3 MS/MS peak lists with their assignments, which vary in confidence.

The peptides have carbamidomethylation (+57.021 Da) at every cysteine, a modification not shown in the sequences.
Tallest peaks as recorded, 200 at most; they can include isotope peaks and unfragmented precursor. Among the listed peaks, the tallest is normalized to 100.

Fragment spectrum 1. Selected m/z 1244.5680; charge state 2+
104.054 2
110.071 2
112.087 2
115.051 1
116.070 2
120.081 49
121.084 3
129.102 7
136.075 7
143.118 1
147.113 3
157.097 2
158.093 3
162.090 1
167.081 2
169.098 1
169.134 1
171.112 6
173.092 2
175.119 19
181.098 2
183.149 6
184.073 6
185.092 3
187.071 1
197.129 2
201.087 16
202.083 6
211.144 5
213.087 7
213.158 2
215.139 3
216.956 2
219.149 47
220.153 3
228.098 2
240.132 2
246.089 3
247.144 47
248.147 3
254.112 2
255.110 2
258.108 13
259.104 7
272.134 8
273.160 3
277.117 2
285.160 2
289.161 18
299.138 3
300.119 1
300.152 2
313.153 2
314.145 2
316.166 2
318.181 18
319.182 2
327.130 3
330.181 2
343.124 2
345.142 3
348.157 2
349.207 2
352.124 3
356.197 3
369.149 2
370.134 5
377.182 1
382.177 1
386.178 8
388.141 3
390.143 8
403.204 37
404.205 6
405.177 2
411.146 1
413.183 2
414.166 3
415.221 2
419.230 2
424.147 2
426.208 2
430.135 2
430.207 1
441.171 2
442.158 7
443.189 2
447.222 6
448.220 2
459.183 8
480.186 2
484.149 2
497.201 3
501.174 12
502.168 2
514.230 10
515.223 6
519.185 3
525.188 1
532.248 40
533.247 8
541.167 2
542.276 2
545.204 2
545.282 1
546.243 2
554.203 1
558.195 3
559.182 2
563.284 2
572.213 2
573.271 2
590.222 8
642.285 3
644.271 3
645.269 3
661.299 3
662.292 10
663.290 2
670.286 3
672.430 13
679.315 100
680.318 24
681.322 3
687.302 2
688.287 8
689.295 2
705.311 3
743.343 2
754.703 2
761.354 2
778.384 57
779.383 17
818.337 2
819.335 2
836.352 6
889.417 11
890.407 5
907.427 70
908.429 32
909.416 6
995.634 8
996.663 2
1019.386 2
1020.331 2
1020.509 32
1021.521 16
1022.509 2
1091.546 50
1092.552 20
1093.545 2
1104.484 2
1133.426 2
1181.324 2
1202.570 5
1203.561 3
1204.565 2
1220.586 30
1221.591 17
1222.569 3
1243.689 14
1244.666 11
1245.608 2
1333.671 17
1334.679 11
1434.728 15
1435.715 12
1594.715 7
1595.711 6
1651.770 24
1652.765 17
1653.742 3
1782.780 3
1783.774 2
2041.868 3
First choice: FVAEGSNMGCTLEAIEVFENNR picked at isotope +1
Reliability: 98%
Alternative assignments: none
Species: Neurospora crassa
Peak assignments:
| m/z | ion |
|---|---|
| 175.119 | y1 |
| 289.161 | y2 |
| 403.204 | y3 |
| 532.248 | y4 |
| 679.315 | y5 |
| 778.384 | y6 |
| 907.427 | y7 |
| 1020.509 | y8 |
| 1091.546 | y9 |
| 1220.586 | y10 |
| 1333.671 | y11 |
| 1434.728 | y12 |
| 1651.770 | y14 |
| 247.144 | b2 |
| 318.181 | b3 |
| 447.222 | b4 |
| 705.311 | b7 |
| 836.352 | b8 |
| 158.093 | y1-17 |
| 272.134 | y2-17 |
| 386.178 | y3-17 |
| 514.230 | y4-18 |
| 515.223 | y4-17 |
| 661.299 | y5-18 |
| 662.292 | y5-17 |
| 761.354 | y6-17 |
| 889.417 | y7-18 |
| 890.407 | y7-17 |
| 1202.570 | y10-18 |
| 573.271 | b6-18 |
| 687.302 | b7-18 |
| 688.287 | b7-17 |
| 819.335 | b8-17 |
| 219.149 | a2 |
| 419.230 | a4 |
| 143.118 | internal VA-28 |
| 171.112 | internal VA |
| 173.092 | internal AE-28 |
| 184.073 | internal SN-18 |
| 187.071 | internal EG |
| 197.129 | internal TL-18 |
| 201.087 | internal AE |
| 202.083 | internal SN |
| 215.139 | internal TL |
| 246.089 | internal NM |
| 258.108 | internal AEG |
| 259.104 | internal GSN |
| 277.117 | internal FE |
| 345.142 | internal AEGS |
| 390.143 | internal GSNM |
| 415.221 | internal TLEA |
| 104.054 | imm M |
| 112.087 | imm R-17 |
| 120.081 | imm F |
| 121.084 | imm F 13C |
| 220.153 | a2 13C |
| 248.147 | b2 13C |
| 319.182 | b3 13C |
| 404.205 | y3 13C |
| 533.247 | y4 13C |
| 663.290 | y5-17 13C |
| 680.318 | y5 13C |
| 681.322 | y5 13C2 |
| 689.295 | b7-17 13C |
| 779.383 | y6 13C |
| 908.429 | y7 13C |
| 1021.521 | y8 13C |
| 1092.552 | y9 13C |
| 1221.591 | y10 13C |
| 1334.679 | y11 13C |
| 1652.765 | y14 13C |

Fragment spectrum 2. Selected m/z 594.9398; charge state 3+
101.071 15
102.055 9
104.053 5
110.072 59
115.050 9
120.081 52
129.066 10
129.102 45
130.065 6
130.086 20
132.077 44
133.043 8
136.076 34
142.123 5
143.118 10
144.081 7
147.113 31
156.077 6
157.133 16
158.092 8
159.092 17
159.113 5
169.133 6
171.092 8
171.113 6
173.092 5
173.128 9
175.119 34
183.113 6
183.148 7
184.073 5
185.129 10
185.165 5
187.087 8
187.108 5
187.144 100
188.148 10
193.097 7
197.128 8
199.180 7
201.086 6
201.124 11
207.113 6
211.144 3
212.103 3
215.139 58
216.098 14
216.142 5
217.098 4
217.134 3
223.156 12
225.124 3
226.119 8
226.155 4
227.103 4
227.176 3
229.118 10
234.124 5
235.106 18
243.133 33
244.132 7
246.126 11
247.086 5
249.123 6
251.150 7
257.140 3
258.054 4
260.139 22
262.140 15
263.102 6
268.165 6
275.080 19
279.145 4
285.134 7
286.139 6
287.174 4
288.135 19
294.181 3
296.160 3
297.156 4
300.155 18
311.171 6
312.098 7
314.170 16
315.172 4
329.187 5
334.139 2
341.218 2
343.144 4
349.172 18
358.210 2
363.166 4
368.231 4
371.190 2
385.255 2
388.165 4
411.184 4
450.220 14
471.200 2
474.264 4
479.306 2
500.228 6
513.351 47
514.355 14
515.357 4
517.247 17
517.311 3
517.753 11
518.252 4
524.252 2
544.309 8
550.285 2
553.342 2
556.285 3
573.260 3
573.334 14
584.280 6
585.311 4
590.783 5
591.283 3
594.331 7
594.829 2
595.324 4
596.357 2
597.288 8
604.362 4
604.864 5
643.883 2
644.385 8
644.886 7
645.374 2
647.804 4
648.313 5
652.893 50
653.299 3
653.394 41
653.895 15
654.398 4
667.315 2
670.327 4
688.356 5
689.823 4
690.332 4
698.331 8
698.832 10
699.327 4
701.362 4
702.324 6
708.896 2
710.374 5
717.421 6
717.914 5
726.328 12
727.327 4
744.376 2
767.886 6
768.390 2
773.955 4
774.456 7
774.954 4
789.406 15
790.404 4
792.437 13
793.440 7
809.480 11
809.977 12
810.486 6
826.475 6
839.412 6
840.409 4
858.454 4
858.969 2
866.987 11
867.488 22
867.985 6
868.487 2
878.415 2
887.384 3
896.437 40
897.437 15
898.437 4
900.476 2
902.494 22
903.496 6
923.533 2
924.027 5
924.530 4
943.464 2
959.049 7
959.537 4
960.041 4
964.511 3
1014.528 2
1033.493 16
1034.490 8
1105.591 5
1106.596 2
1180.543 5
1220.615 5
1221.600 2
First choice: unknown

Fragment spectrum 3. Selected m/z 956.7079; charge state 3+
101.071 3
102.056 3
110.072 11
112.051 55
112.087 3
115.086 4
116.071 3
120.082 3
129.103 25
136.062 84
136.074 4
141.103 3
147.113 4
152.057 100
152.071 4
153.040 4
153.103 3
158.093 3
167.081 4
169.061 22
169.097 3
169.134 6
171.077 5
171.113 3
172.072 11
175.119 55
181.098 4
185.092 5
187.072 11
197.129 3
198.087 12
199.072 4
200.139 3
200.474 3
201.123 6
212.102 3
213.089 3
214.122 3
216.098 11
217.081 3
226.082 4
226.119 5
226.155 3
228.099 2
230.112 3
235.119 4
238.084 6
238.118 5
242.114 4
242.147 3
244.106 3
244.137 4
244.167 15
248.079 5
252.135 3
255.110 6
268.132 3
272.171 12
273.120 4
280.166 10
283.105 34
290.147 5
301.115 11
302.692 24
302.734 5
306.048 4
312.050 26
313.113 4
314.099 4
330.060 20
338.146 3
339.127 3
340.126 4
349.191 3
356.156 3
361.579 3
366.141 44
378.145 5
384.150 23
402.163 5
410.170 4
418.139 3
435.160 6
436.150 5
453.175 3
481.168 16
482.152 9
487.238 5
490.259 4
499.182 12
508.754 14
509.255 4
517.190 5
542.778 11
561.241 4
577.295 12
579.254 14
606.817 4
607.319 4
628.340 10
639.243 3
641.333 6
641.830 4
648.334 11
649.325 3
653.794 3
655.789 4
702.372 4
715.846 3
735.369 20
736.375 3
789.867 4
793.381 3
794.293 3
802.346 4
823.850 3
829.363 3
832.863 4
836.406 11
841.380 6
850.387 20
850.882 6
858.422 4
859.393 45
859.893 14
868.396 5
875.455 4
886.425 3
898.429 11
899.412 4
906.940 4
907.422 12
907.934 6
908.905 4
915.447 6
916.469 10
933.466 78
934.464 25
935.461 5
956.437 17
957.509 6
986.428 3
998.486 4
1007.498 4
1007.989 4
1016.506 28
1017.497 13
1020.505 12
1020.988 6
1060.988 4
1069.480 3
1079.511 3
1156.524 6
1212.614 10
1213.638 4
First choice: EGNTDPS(+79.97)S(+79.97)TSHPTSPVT(+79.97)PTSASSLDR
Reliability: 45%
Alternative assignments: EGNTDPSS(+79.97)T(+79.97)SHPTSPVT(+79.97)PTSASSLDR [25%]; EGNTDPS(+79.97)ST(+79.97)SHPTSPVT(+79.97)PTSASSLDR [25%]
Species: Neurospora crassa
Peak assignments, taking the likeliest candidate:
| m/z | ion |
|---|---|
| 175.119 | y1 |
| 290.147 | y2 |
| 490.259 | y4 |
| 577.295 | y5 |
| 648.334 | y6 |
| 735.369 | y7 |
| 836.406 | y8 |
| 933.466 | y9 |
| 187.072 | b2 |
| 301.115 | b3 |
| 402.163 | b4 |
| 517.190 | b5 |
| 158.093 | y1-17 |
| 915.447 | y9-18 |
| 1016.506 | y10-98 |
| 508.754 | y10-98^2 |
| 1212.614 | y12-98 |
| 606.817 | y12-98^2 |
| 169.061 | b2-18 |
| 283.105 | b3-18 |
| 384.150 | b4-18 |
| 499.182 | b5-18 |
| 102.056 | a1 |
| 273.120 | a3 |
| 378.145 | internal PVT(+79.97) |
| 110.072 | imm H |
| 112.087 | imm R-17 |
| 509.255 | y10-98^2 13C |
| 607.319 | y12-98^2 13C |
| 736.375 | y7 13C |
| 934.464 | y9 13C |
| 935.461 | y9 13C2 |

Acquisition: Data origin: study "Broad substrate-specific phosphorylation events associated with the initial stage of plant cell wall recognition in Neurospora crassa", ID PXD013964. Sample origin: Neurospora crassa. Protease used: trypsin. Which instrument? Q Exactive.